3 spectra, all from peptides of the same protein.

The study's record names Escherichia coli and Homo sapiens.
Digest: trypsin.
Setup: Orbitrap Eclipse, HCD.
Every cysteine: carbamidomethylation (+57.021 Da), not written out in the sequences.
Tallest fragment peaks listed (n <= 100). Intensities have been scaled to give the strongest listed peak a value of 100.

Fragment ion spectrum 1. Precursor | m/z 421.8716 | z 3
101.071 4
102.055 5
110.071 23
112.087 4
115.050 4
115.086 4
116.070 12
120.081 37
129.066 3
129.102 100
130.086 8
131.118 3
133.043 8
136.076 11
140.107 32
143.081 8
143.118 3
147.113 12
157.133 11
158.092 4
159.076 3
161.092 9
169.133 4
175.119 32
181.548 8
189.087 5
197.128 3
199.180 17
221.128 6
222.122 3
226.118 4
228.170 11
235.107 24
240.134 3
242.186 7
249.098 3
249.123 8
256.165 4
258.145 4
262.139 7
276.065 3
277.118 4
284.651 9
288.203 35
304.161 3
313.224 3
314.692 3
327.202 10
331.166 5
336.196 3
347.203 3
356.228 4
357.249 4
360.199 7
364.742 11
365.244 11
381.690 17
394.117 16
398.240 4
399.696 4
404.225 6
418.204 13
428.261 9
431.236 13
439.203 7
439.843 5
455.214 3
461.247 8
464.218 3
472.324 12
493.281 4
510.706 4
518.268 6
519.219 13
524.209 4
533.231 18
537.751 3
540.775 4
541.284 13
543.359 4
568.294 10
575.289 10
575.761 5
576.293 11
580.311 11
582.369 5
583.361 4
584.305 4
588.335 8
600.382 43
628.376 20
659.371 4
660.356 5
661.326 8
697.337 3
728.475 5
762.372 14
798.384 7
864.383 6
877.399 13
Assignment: IICN(+0.98)TKDNER
P(correct): 99%
What each peak is: 175.119 (y1 +R), 304.161 (y2 +E), 418.204 (y3 +N), 533.231 (y4 +D), 661.326 (y5 +K), 331.166 (y5²⁺), 762.372 (y6 +T), 381.690 (y6²⁺), 877.399 (y7 +N(+0.98)), 439.203 (y7²⁺), 519.219 (y8²⁺ +C), 575.761 (y9²⁺ +I), 158.092 (y1-NH3), 510.706 (y8-NH3²⁺), 199.180 (a2), 102.055 (E immonium), 112.087 (R-NH3 immonium), 133.043 (C(cam) immonium)

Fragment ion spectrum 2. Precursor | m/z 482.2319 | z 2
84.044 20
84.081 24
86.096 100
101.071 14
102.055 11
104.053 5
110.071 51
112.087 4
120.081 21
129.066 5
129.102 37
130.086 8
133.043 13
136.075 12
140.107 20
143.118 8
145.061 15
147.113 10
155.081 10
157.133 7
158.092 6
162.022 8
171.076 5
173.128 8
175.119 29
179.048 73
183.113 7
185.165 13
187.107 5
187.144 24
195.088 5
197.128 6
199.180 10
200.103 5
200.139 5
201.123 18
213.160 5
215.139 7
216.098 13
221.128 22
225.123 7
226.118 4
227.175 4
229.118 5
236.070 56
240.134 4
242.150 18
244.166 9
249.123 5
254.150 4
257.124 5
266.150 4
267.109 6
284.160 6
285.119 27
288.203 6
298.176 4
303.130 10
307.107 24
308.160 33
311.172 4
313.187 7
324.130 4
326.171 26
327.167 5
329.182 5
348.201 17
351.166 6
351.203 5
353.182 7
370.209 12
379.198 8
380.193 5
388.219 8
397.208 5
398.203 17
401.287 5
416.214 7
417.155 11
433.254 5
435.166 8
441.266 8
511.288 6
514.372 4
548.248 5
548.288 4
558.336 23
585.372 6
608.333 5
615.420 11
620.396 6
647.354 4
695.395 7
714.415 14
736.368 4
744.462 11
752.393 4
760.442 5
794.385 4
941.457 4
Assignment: SGASILQAGC
P(correct): 99%
What each peak is: 179.048 (y1 +C), 236.070 (y2 +G), 307.107 (y3 +A), 435.166 (y4 +Q), 548.248 (y5 +L), 145.061 (b2 +SG), 216.098 (b3 +A), 303.130 (b4 +S), 416.214 (b5 +I), 417.155 (y4-H2O), 285.119 (b4-H2O), 398.203 (b5-H2O), 511.288 (b6-H2O), 388.219 (a5), 257.124 (int(QAG)), 313.187 (int(LQA)), 329.182 (int(GASI)), 370.209 (int(LQAG)), 84.044 (Q-NH3 immonium), 86.096 (L/I immonium), 101.071 (Q immonium), 133.043 (C(cam) immonium)

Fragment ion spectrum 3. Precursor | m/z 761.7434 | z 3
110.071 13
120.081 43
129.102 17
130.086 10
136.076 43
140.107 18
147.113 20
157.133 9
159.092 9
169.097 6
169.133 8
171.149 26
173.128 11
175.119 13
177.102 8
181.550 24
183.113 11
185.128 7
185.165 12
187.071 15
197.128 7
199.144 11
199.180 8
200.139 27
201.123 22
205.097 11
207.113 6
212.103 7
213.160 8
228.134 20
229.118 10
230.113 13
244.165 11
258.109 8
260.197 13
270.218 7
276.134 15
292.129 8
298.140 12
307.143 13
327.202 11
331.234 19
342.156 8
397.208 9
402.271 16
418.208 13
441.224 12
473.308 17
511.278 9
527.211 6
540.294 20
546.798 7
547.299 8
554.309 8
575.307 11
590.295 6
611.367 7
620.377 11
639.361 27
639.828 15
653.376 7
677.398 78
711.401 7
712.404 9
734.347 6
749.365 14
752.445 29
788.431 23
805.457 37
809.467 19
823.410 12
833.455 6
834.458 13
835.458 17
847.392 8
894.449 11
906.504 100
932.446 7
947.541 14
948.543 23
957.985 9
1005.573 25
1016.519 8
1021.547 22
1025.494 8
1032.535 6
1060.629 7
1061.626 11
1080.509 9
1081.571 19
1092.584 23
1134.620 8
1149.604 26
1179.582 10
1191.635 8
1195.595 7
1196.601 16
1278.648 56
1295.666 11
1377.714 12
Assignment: VVGFHVLGPN(+0.98)AGEVTQGFAAALK
P(correct): 95%
What each peak is: 147.113 (y1 +K), 260.197 (y2 +L), 331.234 (y3 +A), 402.271 (y4 +A), 473.308 (y5 +A), 620.377 (y6 +F), 677.398 (y7 +G), 805.457 (y8 +Q), 1005.573 (y10 +VT), 1134.620 (y11 +E), 1191.635 (y12 +G), 199.144 (b2 +VV), 540.294 (b5 +GFH), 639.361 (b6 +V), 752.445 (b7 +L), 809.467 (b8 +G), 1021.547 (b10 +PN(+0.98)), 511.278 (b10²⁺), 1092.584 (b11 +A), 546.798 (b11²⁺), 1149.604 (b12 +G), 575.307 (b12²⁺), 1278.648 (b13 +E), 639.828 (b13²⁺), 1377.714 (b14 +V), 129.102 (y1-H2O), 130.086 (y1-NH3), 788.431 (y8-NH3), 171.149 (a2), 611.367 (a6), 157.133 (int(AL-CO)), 173.128 (int(VT-CO)), 177.102 (int(GF-CO)), 183.113 (int(VT-H2O)), 185.128 (int(AL)), 185.165 (int(VL-CO)), 187.071 (int(N(+0.98)A)), 201.123 (int(VT)), 205.097 (int(GF)), 212.103 (int(TQ-H2O)), 213.160 (int(VL)), 229.118 (int(EV)), 230.113 (int(TQ)), 258.109 (int(AGE)), 276.134 (int(GFA)), 327.202 (int(AAAL)), 342.156 (int(GFH)), 441.224 (int(VGFH)), 110.071 (H immonium), 120.081 (F immonium), 547.299 (b11²⁺ iso1)

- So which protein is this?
  Thioredoxin reductase 1, cytoplasmic (TXNRD1, Q16881, Homo sapiens).

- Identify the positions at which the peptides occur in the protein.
  IICNTKDNER (575-584), VVGFHVLGPNAGEVTQGFAAALK (585-607), SGASILQAGC (638-647).

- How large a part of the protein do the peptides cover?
  covered=43; length=649 residues; coverage=7%